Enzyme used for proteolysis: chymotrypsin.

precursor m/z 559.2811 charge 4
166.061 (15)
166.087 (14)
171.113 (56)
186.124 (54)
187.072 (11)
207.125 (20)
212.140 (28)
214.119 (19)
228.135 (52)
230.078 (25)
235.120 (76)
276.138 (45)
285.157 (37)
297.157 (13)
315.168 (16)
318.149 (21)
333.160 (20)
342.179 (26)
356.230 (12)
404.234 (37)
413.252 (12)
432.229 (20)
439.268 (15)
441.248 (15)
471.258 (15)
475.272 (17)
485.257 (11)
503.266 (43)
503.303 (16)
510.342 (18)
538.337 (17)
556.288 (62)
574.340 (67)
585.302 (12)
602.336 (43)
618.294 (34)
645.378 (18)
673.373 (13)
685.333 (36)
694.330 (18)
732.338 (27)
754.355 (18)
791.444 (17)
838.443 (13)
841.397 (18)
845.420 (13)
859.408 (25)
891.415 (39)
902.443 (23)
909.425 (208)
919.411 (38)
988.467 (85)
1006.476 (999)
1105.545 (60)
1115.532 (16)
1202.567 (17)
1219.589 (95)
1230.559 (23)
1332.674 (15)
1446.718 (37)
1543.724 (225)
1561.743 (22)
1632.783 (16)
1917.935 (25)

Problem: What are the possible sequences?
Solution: AVM(ox)KGVADGGINVPHSESRFF (prob. 99%)

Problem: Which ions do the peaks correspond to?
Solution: y1 (166.087), b2 (171.113), KG internal (186.124), AD internal (187.072), PH-CO internal (207.125), NV internal (214.119), IN internal (228.135), DGG internal (230.078), PH internal (235.120), M(ox)K internal (276.138), GIN internal (285.157), b3 (318.149), M(ox)KG internal (333.160), GGIN internal (342.179), KGVA internal (356.230), VM(ox)KG internal (432.229), b5-CH4SO (439.268), a5 (475.272), b5-H2O (485.257), b5 (503.266), b6-CH4SO (538.337), y4 (556.288), a6 (574.340), b6 (602.336), a7 (645.378), b7 (673.373), y5 (685.333), PHSESR internal (694.330), y6-H2O (754.355), b10-CH4SO (838.443), b9 (845.420), y7-H2O (891.415), b10 (902.443), y7 (909.425), y8-H2O (988.467), y8 (1006.476), y9 (1105.545), y10-NH3 (1202.567), y10 (1219.589), y11 (1332.674), y13 (1446.718), y14-H2O (1543.724), y14 (1561.743), y15 (1632.783)